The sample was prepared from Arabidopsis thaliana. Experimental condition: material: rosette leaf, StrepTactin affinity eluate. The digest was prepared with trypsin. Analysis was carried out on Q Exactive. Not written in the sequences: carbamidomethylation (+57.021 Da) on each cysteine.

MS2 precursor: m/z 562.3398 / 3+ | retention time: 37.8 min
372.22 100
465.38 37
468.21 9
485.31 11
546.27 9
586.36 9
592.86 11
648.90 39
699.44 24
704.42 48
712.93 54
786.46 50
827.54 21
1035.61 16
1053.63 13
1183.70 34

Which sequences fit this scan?
LFQLNELKLTIPQK, 99%

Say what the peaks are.
372.22 = y3, 485.31 = y4, 586.36 = y5, 648.90 = y11(2+), 699.44 = y6, 704.42 = y12-NH3(2+), 712.93 = y12(2+), 786.46 = y13(2+), 827.54 = y7, 1183.70 = y10